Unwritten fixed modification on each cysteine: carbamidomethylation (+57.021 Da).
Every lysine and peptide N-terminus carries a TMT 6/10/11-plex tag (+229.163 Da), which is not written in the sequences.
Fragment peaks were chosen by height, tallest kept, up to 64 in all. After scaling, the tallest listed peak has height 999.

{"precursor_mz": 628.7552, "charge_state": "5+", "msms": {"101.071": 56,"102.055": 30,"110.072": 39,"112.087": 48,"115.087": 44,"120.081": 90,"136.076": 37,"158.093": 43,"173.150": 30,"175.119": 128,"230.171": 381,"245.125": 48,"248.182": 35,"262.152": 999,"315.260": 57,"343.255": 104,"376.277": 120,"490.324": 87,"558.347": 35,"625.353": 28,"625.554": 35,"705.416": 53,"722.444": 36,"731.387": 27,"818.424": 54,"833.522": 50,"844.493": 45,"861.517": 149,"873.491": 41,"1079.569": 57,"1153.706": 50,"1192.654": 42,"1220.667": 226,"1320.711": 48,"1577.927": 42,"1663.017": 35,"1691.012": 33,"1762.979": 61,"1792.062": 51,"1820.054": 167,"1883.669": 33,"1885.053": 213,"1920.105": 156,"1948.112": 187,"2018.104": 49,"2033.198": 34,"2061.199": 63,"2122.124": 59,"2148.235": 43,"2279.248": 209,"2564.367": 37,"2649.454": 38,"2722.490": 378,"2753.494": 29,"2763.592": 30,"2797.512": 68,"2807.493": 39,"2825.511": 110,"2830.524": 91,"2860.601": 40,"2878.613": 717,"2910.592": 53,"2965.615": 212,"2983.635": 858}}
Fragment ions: 101.071 [immonium Q] | 102.055 [immonium E] | 112.087 [immonium R-NH3] | 120.081 [immonium F] | 158.093 [y1-NH3] | 175.119 [y1] | 230.171 [cleaved tag] | 245.125 [y2-NH3] | 262.152 [y2] | 315.260 [a1] | 343.255 [b1] | 490.324 [b2] | 625.353 [precursor-NH3^5] | 625.554 [precursor-NH3^5 isotope] | 705.416 [b4] | 833.522 [a5] | 844.493 [b5-NH3] | 861.517 [b5] | 1079.569 [y8] | 1192.654 [y9] | 1220.667 [b8] | 1320.711 [y10] | 1577.927 [b9] | 1663.017 [a10] | 1691.012 [b10] | 1792.062 [a11] | 1820.054 [b11] | 1920.105 [y13] | 1948.112 [b12] | 2018.104 [y14-NH3] | 2033.198 [a13] | 2061.199 [b13] | 2148.235 [b14] | 2279.248 [y16] | 2763.592 [b18] | 2797.512 [y20] | 2860.601 [b19-H2O] | 2878.613 [b19]
Matches:
1. IFSQRPFDKLEQLSSGNKDSR, 0.99
Modified residues: only the fixed ones
Formula: C130[13C]12H230N35[15N]3O41
Monoisotopic mass: 3138.7394 Da
Error: +0.1 ppm
Share of listed intensity explained: 63%
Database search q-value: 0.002
From protein: CCAAT/enhancer-binding protein zeta (CEBPZ, Q03701)
Neutral mass: 3138.740 Da
Residues whose order the peaks leave open: S3-Q4, P6-D8, S15-K18

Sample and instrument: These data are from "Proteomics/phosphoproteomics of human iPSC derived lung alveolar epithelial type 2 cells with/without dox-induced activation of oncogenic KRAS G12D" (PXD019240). Sample: Homo sapiens. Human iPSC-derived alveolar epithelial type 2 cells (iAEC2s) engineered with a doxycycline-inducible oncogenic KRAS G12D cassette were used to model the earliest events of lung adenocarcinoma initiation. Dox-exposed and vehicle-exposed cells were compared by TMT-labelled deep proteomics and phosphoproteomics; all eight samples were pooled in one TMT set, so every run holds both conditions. Conditions of this sample: strain: iPSC line with NKX2-1 GFP and SFTPC tdTomato reporters; material: iPSC-derived alveolar epithelial type 2 cells; genotype: doxycycline-inducible KRAS G12D in AAVS1; extract: whole proteome; tmt mix: doxycycline vs vehicle. The peptides result from digestion with trypsin. What were the spectra measured on? Q Exactive HF-X. Where isotope peaks gave a fragment's charge, it was converted to its singly charged m/z.